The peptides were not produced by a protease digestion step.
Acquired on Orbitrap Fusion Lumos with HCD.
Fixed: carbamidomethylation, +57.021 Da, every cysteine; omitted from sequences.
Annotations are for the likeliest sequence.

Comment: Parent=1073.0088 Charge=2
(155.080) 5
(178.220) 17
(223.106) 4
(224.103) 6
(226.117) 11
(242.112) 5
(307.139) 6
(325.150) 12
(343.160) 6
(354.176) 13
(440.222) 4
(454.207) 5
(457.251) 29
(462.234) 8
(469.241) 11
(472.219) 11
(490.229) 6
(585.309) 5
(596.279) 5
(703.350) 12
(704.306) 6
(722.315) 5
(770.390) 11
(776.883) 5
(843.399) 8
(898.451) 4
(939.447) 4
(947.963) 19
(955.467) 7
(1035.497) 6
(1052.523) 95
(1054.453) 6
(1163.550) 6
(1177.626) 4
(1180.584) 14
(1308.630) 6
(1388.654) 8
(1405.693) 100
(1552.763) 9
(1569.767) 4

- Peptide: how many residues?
  It has 20 residues.

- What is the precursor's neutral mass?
  Taking the proton mass 1.00728 off the m/z and then multiplying by 2 gives 2144.003 Da.

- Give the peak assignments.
  y4 at 457.251, y5 at 585.309, y7 at 770.390, y8 at 898.451, y9 at 955.467, y10 at 1052.523, y11 at 1180.584, y12 at 1308.630, y13 at 1405.693, y13++ at 703.350, y14 at 1552.763, y14++ at 776.883, y18++ at 947.963, y4-NH3 at 440.222, y10-NH3 at 1035.497, y11-NH3 at 1163.550, y13-NH3 at 1388.654, y18-NH3++ at 939.447, b7-H2O at 722.315, a2 at 223.106, PG internal at 155.080, PGS-H2O internal at 224.103, PQ internal at 226.117, PGS internal at 242.112, PGST internal at 343.160, PQQ internal at 354.176, PGSTF internal at 490.229, PGQGQQ internal at 596.279

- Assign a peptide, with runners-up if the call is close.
  SYPGSTFPQQPGQGQQPGQR
Probability: 0.99